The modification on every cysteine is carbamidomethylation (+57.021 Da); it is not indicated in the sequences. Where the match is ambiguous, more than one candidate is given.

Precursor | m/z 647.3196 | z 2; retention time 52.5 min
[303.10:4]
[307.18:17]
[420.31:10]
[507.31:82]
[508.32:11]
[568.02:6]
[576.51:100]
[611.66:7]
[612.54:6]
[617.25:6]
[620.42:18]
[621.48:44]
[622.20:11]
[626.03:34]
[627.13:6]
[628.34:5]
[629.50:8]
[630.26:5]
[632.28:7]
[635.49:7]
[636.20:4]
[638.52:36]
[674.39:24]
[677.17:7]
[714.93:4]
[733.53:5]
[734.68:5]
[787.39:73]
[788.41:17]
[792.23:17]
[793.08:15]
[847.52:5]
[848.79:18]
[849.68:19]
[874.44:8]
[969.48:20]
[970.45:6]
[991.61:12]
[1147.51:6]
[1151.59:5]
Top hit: [+43.0058]-VCGSNLLSICK [good]
Modifications: carbamylation on the N-terminus
Molecular formula: C52H92N16O18S2
Calculated monoisotopic mass: 1292.6217 Da
Matched intensity: 65%
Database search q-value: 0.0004
Source protein: Myelin proteolipid protein (Plp1, P60202)
Species: Mus musculus
Neutral mass: 1292.625 Da
Order taken from the database: G3-S4
Assigned peaks: 303.10 -> b2, 307.18 -> y2, 420.31 -> y3, 507.31 -> y4, 508.32 -> y4 isotope, 576.51 -> y10^2+, 620.42 -> y5, 638.52 -> precursor-18^2+, 674.39 -> b6, 733.53 -> y6, 787.39 -> b7, 788.41 -> b7 isotope, 847.52 -> y7, 874.44 -> b8, 969.48 -> b9-18, 991.61 -> y9, 1147.51 -> b10, 1151.59 -> y10

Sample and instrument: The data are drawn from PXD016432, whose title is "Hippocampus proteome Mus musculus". Sample species: Mus musculus. Peptides were generated by digestion with trypsin. Measured on Orbitrap Fusion ETD (CID). Expect fragment mass errors of up to 0.5 m/z.